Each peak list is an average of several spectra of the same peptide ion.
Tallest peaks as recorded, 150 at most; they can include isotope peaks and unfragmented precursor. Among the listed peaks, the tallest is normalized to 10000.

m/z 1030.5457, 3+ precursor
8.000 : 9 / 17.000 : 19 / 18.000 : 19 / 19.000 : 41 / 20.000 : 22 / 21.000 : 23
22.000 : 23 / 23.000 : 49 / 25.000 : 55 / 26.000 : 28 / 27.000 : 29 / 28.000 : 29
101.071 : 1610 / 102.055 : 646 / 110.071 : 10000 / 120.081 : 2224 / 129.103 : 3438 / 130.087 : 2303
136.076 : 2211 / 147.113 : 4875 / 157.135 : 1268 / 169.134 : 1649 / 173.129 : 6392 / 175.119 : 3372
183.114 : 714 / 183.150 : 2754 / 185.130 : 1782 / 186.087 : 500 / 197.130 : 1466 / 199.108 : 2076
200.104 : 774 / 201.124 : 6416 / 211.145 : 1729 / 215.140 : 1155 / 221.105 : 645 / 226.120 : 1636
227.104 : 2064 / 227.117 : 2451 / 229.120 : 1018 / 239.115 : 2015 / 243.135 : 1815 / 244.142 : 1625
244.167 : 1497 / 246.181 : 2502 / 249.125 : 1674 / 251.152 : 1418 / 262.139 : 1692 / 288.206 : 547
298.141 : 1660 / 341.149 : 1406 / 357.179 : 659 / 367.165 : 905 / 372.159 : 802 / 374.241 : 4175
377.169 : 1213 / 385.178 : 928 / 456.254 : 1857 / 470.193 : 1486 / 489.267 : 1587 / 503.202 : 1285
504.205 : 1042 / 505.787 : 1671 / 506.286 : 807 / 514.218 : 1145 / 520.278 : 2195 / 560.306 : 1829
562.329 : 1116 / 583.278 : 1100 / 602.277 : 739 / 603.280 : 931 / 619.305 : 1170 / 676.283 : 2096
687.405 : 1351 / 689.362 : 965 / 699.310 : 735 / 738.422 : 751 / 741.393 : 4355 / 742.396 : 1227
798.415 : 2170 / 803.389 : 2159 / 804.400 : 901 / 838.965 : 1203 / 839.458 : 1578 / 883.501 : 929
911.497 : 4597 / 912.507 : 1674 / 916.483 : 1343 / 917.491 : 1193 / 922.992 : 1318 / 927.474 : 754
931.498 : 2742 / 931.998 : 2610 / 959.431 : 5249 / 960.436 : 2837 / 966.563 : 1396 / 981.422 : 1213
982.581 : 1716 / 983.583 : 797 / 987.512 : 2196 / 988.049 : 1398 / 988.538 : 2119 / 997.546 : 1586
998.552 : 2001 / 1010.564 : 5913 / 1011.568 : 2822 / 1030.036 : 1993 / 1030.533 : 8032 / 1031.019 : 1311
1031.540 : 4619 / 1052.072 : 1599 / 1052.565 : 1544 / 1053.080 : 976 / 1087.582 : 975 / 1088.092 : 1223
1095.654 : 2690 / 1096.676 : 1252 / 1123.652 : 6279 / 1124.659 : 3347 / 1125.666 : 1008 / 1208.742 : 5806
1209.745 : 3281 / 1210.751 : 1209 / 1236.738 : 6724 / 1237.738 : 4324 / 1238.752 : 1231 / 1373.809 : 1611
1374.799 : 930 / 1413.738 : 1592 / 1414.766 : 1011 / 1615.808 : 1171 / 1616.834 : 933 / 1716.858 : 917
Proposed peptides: {"SRPVVSDGLVLIHTSN(+0.98)GQLQALNEADGAVK": "secure, 99%"}
Mods: deamidation on N16
Calculated monoisotopic mass: 3088.6153 Da
Share of listed intensity explained: 63%
Protein match: Outer membrane protein assembly factor BamB (bamB, P77774)
Residues whose order the peaks leave open: S1-R2, P3-D7, S15-N16, G17-Q18, G27-A28
Peak labels: 147.11 y1 | 246.18 y2 | 374.24 y4 | 489.27 y5 | 560.31 y6 | 689.36 y7 | 803.39 y8 | 916.48 y9 | 987.51 y10 | 1413.74 y14 | 1615.81 y16 | 1716.86 y17 | 927.47 y18^2 | 244.14 b2 | 741.39 b7 | 798.42 b8 | 911.50 b9 | 456.25 b9^2 | 1010.56 b10 | 505.79 b10^2 | 1123.65 b11 | 562.33 b11^2 | 1236.74 b12 | 1373.81 b13 | 687.41 b13^2 | 838.97 b16^2 | 931.50 b18^2 | 988.05 b19^2 | 1052.07 b20^2 | 1087.58 b21^2 | 129.10 y1-18 | 130.09 y1-17 | 1414.77 y28-18^2 | 227.12 b2-17 | 922.99 b18-17^2 | 883.50 a9 | 982.58 a10 | 1095.65 a11 | 1208.74 a12 | 157.14 internal AL-28 | 169.13 internal PV-28 | 185.13 internal AL | 186.09 internal GQ | 197.13 internal PV | 200.10 internal QA | 221.11 internal HT-18 | 239.12 internal HT | 251.15 internal IH | 357.18 internal LNE | 101.07 imm(Q) | 102.06 imm(E) | 110.07 imm(H) | 506.29 b10^2 13C | 742.40 b7 13C | 804.40 y8 13C | 839.46 b16^2 13C | 912.51 b9 13C | 917.49 y9 13C | 932.00 b18^2 13C | 983.58 a10 13C | 988.54 b19^2 13C | 1011.57 b10 13C | 1052.57 b20^2 13C | 1053.08 b20^2 13C2 | 1088.09 b21^2 13C | 1096.68 a11 13C | 1124.66 b11 13C | 1125.67 b11 13C2 | 1209.75 a12 13C | 1210.75 a12 13C2 | 1237.74 b12 13C | 1238.75 b12 13C2 | 1374.80 b13 13C | 1616.83 y16 13C

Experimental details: Derived from Escherichia coli. Precursor fragmentation: HCD.